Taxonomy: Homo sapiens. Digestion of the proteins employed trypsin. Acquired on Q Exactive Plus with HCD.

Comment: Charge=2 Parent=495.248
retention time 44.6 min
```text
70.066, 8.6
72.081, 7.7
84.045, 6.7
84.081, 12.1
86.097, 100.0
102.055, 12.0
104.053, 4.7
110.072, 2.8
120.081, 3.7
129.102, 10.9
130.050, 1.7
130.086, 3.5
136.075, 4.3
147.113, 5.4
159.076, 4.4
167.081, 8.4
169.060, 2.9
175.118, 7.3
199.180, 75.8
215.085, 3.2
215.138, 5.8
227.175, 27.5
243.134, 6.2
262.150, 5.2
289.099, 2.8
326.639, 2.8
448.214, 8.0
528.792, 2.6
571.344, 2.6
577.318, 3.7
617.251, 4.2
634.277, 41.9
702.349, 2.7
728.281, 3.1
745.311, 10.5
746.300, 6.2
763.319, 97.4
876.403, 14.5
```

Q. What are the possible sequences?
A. IIESDQER, probability 0.98

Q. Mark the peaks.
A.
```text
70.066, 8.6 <unknown>
72.081, 7.7 <unknown>
84.045, 6.7 <imm E-H2O>
84.081, 12.1 <unknown>
86.097, 100.0 <imm L/I>
102.055, 12.0 <imm E>
104.053, 4.7 <unknown>
110.072, 2.8 <unknown>
120.081, 3.7 <unknown>
129.102, 10.9 <unknown>
130.050, 1.7 <unknown>
130.086, 3.5 <unknown>
136.075, 4.3 <unknown>
147.113, 5.4 <unknown>
159.076, 4.4 <unknown>
167.081, 8.4 <unknown>
169.060, 2.9 <unknown>
175.118, 7.3 <y1+>
199.180, 75.8 <a2+>
215.085, 3.2 <unknown>
215.138, 5.8 <internal IE-CO>
227.175, 27.5 <b2+>
243.134, 6.2 <internal IE>
262.150, 5.2 <unknown>
289.099, 2.8 <unknown>
326.639, 2.8 <unknown>
448.214, 8.0 <unknown>
528.792, 2.6 <unknown>
571.344, 2.6 <unknown>
577.318, 3.7 <unknown>
617.251, 4.2 <y5-NH3+>
634.277, 41.9 <y5+>
702.349, 2.7 <unknown>
728.281, 3.1 <unknown>
745.311, 10.5 <y6-H2O+>
746.300, 6.2 <y6-NH3+>
763.319, 97.4 <y6+>
876.403, 14.5 <y7+>
```

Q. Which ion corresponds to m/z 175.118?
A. mz=175.118; ion=y1+; description=the last residue (R), charge 1+